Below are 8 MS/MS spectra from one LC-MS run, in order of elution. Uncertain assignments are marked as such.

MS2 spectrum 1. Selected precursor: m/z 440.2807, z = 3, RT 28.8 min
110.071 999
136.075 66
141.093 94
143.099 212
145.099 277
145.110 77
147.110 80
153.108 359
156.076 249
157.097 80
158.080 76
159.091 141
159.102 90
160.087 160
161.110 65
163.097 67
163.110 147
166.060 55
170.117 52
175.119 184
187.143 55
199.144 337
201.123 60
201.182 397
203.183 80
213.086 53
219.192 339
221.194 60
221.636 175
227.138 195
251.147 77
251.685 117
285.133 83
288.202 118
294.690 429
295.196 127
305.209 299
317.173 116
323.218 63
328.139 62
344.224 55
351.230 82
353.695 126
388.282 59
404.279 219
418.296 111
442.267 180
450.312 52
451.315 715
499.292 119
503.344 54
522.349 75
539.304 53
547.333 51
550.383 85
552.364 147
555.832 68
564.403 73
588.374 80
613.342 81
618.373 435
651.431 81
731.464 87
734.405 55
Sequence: no confident match

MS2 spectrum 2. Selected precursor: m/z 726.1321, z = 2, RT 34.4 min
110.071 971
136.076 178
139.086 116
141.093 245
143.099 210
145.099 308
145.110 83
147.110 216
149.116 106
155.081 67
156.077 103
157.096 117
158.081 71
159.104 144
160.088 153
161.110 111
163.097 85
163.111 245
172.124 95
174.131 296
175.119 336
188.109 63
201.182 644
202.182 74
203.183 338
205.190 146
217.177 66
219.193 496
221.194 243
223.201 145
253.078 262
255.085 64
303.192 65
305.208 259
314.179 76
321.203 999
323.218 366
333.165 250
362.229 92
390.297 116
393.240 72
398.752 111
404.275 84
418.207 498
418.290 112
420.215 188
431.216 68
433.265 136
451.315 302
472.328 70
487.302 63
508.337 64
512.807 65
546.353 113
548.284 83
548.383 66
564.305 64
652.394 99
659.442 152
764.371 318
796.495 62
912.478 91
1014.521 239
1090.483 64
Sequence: not identified

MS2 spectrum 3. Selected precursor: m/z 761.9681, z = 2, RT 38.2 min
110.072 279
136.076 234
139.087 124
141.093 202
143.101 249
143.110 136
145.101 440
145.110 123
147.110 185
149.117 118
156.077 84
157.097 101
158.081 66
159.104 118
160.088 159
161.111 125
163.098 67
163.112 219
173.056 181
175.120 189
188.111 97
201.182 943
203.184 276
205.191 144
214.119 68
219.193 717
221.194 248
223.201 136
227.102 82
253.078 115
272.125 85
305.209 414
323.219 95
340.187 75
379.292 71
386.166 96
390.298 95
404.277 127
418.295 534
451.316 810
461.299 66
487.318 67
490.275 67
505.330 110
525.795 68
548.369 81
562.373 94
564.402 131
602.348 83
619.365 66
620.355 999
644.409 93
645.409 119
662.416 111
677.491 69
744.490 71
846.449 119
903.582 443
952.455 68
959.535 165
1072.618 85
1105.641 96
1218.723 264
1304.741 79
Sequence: (itraq8)-LSDPELIK(itraq8)
Estimated confidence: 0.75
Peak assignments:
* 620.355 = b3
* 451.316 = y1
* 418.295 = b1
* 903.582 = y5
* 959.535 = b6
* 564.402 = y2
* 846.449 = b5
* 505.330 = b2
* 1105.641 = y7
* 390.298 = a1
* 1072.618 = b7
* 602.348 = b3-H2O
* 340.187 = int(PEL)
* 677.491 = y3
* 487.318 = b2-H2O

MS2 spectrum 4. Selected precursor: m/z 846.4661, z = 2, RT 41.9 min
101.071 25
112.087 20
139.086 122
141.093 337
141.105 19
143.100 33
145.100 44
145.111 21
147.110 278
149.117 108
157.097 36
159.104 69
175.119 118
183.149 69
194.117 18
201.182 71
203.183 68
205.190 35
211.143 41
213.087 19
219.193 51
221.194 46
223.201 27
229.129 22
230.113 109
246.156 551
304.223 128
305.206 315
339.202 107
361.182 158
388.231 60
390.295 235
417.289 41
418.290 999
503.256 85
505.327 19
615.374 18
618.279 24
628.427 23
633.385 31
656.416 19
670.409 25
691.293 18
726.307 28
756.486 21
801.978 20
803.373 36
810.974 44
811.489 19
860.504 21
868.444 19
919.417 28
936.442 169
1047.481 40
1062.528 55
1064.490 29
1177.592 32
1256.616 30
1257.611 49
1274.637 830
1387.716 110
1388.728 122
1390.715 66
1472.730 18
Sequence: (itraq8)-IPIQPISYDDAR
Estimated confidence: 0.95
Monoisotopic mass: 1690.9197 Da
Mass error: -1.2 ppm
Cleavages seen: 8 of 11
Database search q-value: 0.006
Order taken from the database: P5-I6, S7-D9
Peak assignments:
* 418.290 = b1
* 1274.637 = y11
* 246.156 = y2
* 390.295 = a1
* 936.442 = y8
* 361.182 = y3
* 175.119 = y1
* 339.202 = int(PIQ)
* 183.149 = int(PI-CO)
* 1257.611 = y11-NH3
* 211.143 = int(PI)
* 1047.481 = y9-NH3
* 1177.592 = y10
* 1256.616 = y11-H2O
* 1064.490 = y9
* 919.417 = y8-NH3
* 726.307 = y6
* 101.071 = imm. Q
* 628.427 = b3
* 229.129 = y2-NH3
* 756.486 = b4
* 112.087 = imm. R-NH3
* 691.293 = int(PISYDD)

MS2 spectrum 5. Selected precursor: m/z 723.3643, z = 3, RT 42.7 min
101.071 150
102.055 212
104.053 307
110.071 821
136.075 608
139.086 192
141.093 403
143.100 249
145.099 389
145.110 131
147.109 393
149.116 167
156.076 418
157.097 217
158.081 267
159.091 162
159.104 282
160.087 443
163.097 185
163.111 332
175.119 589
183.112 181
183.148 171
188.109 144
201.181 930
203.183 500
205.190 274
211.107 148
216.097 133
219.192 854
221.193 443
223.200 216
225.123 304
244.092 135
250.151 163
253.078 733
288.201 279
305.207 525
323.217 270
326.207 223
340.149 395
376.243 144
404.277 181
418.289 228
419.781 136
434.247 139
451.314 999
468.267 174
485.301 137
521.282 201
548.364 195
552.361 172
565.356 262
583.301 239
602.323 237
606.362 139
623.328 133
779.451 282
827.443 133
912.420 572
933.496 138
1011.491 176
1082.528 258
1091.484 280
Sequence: (itraq8)-YDVDDVAMQDFNK(itraq8)
Estimated confidence: 0.90
Monoisotopic mass: 2167.0717 Da
Mass error: -0.3 ppm
Cleavages seen: 8 of 12
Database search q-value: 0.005
Order taken from the database: V3-D5, M8-Q9, D10-F11
Peak assignments:
* 451.314 = y1
* 136.075 = imm. Y
* 912.420 = b5
* 104.053 = imm. M
* 565.356 = y2
* 1082.528 = b7
* 583.301 = b2
* 1011.491 = b6
* 468.267 = b1
* 101.071 = imm. Q
* 827.443 = y4

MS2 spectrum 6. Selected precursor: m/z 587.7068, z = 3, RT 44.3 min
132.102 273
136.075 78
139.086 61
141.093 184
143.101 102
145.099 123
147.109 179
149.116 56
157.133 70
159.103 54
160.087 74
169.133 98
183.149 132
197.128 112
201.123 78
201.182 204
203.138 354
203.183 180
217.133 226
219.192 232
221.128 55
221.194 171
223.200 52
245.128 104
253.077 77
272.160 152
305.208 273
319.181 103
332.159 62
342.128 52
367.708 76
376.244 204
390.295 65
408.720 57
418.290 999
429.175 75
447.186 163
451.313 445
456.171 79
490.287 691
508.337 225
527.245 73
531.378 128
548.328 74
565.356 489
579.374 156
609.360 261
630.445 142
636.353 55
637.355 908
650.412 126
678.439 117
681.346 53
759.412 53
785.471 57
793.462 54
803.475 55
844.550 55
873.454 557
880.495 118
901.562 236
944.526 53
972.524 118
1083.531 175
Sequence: (itraq8)-IIVVDGPIAAGK(itraq8)
Estimated confidence: 0.99
Monoisotopic mass: 1760.1021 Da
Mass error: -2.0 ppm
Cleavages seen: 7 of 11
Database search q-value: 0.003
Order taken from the database: I1-I2, V4-G6, P7-I8
Peak assignments:
* 451.313 = y1
* 901.562 = b6
* 508.337 = y2
* 579.374 = y3
* 630.445 = b3
* 531.378 = b2
* 650.412 = y4
* 390.295 = a1

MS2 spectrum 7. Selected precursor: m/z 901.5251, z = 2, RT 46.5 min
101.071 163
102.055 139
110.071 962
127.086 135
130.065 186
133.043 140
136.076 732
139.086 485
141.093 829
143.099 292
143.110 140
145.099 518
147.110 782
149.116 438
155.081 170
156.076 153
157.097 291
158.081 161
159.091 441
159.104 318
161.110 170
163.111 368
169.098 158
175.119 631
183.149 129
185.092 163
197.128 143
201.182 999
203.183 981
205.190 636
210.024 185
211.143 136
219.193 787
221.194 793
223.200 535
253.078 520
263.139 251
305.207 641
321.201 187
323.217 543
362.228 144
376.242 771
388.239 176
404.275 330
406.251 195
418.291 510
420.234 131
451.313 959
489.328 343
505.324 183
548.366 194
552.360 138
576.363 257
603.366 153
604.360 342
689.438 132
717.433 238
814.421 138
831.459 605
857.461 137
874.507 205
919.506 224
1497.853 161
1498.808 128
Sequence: (itraq8)-TVAIDDLAFTK(itraq8)
Estimated confidence: 0.80
Peak assignments:
* 451.313 = y1
* 305.207 = intact tag
* 576.363 = b3
* 919.506 = b6
* 406.251 = b1
* 548.366 = a3
* 505.324 = b2
* 552.360 = y2
* 689.438 = b4

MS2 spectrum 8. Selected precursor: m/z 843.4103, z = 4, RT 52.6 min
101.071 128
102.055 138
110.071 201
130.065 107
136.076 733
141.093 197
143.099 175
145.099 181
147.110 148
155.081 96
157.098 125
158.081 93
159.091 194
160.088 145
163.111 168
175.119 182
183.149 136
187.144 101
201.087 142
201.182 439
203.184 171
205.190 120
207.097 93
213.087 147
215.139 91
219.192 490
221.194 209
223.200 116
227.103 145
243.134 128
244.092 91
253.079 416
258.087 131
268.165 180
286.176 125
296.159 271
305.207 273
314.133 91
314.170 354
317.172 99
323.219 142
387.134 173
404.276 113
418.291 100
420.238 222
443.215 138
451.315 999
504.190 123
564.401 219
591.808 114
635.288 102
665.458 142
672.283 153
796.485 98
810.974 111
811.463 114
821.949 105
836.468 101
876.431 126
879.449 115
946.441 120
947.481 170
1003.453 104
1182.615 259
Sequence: (ac)-GTLEQPC(cam)YTLIQAPTDTEQPC(cam)EMTLK(itraq8)
Estimated confidence: 0.90
Monoisotopic mass: 3369.6085 Da
Mass error: +1.1 ppm
Cleavages seen: 8 of 25
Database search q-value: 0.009
Order taken from the database: G1-T2, Q5-Q19, P20-E22
Peak assignments:
* 451.315 = y1
* 136.076 = imm. Y
* 314.170 = b3
* 296.159 = b3-H2O
* 1182.615 = y7
* 564.401 = y2
* 387.134 = int(PC(cam)E)
* 672.283 = int(PTDTEQ)
* 201.087 = b2
* 665.458 = y3
* 443.215 = b4
* 102.055 = imm. E
* 101.071 = imm. Q
* 286.176 = a3
* 591.808 = y7++
* 635.288 = int(PC(cam)YTL)
* 796.485 = y4
* 314.133 = int(PTD)

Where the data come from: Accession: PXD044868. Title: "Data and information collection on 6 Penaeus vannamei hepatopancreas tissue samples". The sample comes from Penaeus vannamei. Recorded for this sample: material: hepatopancreas; treatment: white spot syndrome virus infection; time: 12 h post infection. Protease: trypsin. The mass spectrometer was Q Exactive HF.